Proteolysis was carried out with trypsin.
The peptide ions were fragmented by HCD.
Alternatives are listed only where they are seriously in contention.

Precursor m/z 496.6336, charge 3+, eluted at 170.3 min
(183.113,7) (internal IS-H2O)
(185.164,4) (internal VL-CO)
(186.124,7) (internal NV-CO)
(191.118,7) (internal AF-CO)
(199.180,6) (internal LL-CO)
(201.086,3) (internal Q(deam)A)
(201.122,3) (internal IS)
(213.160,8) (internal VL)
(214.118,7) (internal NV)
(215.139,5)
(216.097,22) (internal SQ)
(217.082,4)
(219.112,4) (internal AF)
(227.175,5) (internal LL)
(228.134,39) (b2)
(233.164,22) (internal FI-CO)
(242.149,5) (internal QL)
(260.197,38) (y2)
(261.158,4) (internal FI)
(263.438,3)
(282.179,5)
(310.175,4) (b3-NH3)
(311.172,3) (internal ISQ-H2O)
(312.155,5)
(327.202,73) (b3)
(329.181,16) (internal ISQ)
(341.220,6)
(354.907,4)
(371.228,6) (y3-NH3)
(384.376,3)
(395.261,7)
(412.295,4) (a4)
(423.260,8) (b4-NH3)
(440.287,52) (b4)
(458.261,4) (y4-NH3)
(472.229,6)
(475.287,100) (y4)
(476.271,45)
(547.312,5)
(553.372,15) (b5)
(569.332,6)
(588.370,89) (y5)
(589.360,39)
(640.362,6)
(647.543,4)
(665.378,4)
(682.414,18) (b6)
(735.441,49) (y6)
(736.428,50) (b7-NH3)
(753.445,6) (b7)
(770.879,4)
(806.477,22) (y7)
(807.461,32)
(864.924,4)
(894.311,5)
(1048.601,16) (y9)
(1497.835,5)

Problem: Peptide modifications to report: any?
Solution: Yes, the peptide bears deamidation on Q6.

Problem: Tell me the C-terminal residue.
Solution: It is lysine (K).

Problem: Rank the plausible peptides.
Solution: INVLLQ(deam)AFISQLK
Probability: 98%

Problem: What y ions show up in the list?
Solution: y2, y4, y5, y6, y7 and y9.

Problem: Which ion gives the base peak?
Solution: Ion y4 is the peak at m/z 475.287: the last 4 residues (SQLK), charge 1+.